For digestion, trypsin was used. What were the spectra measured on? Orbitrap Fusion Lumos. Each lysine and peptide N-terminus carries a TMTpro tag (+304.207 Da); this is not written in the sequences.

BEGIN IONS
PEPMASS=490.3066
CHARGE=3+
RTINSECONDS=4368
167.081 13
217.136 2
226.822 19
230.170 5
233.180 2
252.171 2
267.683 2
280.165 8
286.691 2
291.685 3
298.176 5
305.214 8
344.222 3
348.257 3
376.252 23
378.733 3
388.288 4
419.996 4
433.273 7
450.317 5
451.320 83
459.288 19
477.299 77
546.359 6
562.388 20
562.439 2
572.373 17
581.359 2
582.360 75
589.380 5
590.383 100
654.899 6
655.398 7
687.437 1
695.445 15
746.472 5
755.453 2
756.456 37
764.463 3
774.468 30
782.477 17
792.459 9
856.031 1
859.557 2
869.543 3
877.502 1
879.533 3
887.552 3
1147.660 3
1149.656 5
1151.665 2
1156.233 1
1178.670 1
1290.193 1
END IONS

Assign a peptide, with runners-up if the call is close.
ATLPSLMK (prob. 99%)

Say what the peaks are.
280.17,LPS-H2O internal
291.69,y2^2+
298.18,LPS internal
305.21,cleaved tag
348.26,a1
376.25,b1
451.32,y1
459.29,b2-H2O
477.30,b2
562.39,a3
572.37,b3-H2O
582.36,y2
590.38,b3
687.44,b4
695.45,y3
746.47,a5
756.46,b5-H2O
764.46,y4-H2O
774.47,b5
782.48,y4
859.56,a6
869.54,b6-H2O
879.53,y5
887.55,b6